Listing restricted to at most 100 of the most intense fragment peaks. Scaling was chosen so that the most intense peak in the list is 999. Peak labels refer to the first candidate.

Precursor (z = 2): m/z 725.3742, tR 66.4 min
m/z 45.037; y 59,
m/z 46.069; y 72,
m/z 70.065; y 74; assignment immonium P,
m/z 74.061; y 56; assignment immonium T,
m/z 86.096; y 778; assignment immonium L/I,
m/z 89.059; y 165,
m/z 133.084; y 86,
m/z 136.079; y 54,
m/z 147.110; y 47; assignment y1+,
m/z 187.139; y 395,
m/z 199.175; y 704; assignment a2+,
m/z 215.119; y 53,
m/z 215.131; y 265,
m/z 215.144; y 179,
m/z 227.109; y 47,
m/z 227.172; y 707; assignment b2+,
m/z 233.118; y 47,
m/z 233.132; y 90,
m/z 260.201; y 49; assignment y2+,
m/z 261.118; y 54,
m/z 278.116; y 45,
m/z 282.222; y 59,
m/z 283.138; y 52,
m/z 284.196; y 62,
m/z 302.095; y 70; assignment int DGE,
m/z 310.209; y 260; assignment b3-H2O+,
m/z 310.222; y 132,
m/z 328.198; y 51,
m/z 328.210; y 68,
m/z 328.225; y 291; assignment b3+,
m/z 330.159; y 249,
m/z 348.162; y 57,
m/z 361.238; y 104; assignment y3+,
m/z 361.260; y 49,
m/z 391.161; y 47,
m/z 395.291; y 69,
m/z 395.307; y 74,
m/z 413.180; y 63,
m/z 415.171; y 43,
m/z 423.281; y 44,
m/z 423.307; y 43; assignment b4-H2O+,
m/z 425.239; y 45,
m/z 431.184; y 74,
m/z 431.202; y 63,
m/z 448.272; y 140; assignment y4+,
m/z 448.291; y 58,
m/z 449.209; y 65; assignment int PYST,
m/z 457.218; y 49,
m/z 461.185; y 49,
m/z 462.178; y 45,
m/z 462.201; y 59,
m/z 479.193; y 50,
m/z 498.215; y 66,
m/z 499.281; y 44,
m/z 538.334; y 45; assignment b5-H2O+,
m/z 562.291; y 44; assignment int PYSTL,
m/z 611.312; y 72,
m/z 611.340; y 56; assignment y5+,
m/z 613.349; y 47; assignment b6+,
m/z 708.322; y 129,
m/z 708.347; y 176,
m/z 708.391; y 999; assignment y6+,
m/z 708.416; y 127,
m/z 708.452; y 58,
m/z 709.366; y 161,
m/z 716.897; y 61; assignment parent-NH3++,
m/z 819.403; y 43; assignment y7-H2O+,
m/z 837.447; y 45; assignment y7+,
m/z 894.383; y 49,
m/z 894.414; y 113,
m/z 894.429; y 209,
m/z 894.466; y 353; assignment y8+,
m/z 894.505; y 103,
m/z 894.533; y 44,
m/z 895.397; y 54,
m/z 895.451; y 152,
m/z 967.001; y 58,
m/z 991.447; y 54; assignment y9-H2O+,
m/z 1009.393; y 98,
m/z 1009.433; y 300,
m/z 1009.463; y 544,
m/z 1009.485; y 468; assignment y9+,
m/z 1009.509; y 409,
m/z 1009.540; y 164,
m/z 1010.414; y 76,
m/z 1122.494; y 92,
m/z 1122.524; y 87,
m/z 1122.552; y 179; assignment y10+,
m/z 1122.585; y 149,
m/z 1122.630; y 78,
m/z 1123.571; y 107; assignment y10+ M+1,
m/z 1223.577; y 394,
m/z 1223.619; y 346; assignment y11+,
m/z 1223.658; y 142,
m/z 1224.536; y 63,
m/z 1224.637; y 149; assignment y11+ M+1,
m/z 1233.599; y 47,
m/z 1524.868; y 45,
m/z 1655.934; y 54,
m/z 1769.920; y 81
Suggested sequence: LLTLDGEPYSTLK (0.99)
Molecular formula: C66H108N14O22
Calculated mass: 1448.7763 Da
Precursor error: -29.2 ppm
Cleavages seen: 11 of 12
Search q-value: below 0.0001
Species: Limosilactobacillus reuteri
Order taken from the database: none

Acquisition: Sample conditions: organism: Lactobacillus reuteri; strain: ATCC 23272; material: cell pellet; time: 60 h growth; medium: MRS broth, anaerobic. Proteins were proteolysed with trypsin. Run on TripleTOF 5600.